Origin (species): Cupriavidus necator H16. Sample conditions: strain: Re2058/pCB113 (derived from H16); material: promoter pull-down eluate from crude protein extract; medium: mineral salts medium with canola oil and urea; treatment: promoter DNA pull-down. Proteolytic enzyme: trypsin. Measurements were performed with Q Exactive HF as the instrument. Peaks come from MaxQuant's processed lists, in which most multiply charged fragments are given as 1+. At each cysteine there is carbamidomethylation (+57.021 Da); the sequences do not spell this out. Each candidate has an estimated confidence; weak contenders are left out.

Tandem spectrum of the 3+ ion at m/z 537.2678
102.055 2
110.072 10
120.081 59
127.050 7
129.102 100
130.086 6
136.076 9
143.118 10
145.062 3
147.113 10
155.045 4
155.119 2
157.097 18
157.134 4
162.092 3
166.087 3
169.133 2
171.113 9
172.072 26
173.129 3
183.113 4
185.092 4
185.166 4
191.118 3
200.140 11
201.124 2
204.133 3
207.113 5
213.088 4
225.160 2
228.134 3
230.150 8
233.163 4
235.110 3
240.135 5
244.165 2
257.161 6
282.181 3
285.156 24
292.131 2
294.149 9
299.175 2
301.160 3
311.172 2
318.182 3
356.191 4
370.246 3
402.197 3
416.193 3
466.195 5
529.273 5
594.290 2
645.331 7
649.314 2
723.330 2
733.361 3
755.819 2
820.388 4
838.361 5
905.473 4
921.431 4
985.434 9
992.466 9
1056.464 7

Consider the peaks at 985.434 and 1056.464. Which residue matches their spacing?
Observed difference: 71.030. Matching residue: alanine (A). Residue mass: 71.037.

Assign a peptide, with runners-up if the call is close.
GVIGNIAFDEKGDM(ox)K
Assignment confidence: 99%

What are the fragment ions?
129.102 a2, 120.081 Imm-F, 172.072 internal GN, 285.156 internal IGN, 157.097 b2, 200.140 internal NI-28, 147.113 y1, 143.118 internal IG-28, 171.113 internal IG, 985.434 y8, 992.466 y9-64, 294.149 y2, 230.150 y2-64, 1056.464 y9, 130.086 y1-17, 466.195 y4, 838.361 y7, 356.191 internal GNIA, 921.431 y8-64, 228.134 internal NI, 402.197 y4-64, 102.055 Imm-E, 723.330 y6, 594.290 y5

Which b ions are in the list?
b2.